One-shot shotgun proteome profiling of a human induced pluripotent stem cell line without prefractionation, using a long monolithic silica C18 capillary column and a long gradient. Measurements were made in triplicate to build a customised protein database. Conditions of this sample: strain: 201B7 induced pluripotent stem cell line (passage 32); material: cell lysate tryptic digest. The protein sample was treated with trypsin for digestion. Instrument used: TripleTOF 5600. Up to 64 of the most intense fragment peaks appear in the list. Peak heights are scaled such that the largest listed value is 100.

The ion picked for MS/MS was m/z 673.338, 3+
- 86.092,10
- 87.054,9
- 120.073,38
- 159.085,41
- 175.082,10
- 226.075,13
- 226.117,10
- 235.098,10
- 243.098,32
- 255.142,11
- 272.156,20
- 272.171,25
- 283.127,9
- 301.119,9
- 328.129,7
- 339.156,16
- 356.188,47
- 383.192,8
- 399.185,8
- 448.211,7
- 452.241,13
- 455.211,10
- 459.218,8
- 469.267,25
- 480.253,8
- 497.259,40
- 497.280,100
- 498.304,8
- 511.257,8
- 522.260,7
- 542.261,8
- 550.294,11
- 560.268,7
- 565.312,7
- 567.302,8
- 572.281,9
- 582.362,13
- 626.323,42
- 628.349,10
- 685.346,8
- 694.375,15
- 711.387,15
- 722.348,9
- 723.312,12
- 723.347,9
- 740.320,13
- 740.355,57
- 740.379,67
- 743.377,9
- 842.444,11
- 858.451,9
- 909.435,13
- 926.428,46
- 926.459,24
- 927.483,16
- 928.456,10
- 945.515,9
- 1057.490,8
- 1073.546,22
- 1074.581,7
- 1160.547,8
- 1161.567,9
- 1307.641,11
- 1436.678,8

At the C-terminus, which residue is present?
That is arginine (R).

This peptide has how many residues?
16 residues in total.

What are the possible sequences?
NQLLLEFSFWNEPQPR, high

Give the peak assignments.
a1 at 87.05, int PQ at 226.12, y2-NH3 at 255.14, y2 at 272.17, b3 at 356.19, y7-NH3(2+) at 455.21, y4-NH3 at 480.25, y4 at 497.28, b5 at 582.36, y5 at 626.32, b6-NH3 at 694.38, y6-H2O at 722.35, y6-NH3 at 723.35, y6 at 740.38, y7-NH3 at 909.44, y7 at 926.46, b8-H2O at 927.48, b8 at 945.52, b9-H2O at 1074.58, y9 at 1160.55, y10 at 1307.64, y11 at 1436.68

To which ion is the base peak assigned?
The peak at m/z 497.280 belongs to y4, i.e. the last 4 residues (PQPR), charge 1+.

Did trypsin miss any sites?
None.

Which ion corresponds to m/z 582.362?
m/z 582.362 is labelled b5, which refers to the first 5 residues (NQLLL), charge 1+.